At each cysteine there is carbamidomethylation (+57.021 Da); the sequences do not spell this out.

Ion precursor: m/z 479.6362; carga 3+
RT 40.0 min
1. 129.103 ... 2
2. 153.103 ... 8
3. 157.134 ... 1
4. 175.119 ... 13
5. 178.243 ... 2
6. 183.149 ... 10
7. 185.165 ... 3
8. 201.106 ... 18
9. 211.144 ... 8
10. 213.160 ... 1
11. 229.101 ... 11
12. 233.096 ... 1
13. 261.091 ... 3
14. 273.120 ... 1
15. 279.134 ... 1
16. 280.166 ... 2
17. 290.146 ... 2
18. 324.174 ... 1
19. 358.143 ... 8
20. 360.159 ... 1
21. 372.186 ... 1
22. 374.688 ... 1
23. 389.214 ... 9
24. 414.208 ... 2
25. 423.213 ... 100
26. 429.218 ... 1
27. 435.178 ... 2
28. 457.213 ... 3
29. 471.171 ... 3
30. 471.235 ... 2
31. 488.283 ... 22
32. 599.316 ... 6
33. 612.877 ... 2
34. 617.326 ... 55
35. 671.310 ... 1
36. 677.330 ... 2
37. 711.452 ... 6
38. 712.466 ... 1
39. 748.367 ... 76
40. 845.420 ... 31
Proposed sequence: VIVNTAKPGIVIGR, 60%
Labelled peaks: 175.119 -> y1, 185.165 -> a2, 213.160 -> b2, 612.877 -> y12^2, 711.452 -> y7
Further peaks fit a co-eluting peptide: LPMEVVDR (2+), giving 211.144 -> b2, 290.146 -> y2, 389.214 -> y3, 488.283 -> y4, 617.326 -> y5, 748.367 -> y6, 845.420 -> y7

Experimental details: The material is from Moorella thermoacetica ATCC 39073. Conditions of this sample: strain: ATCC 39073. The protein sample was treated with trypsin for digestion. Fragmentation: HCD; instrument: Orbitrap Fusion Lumos.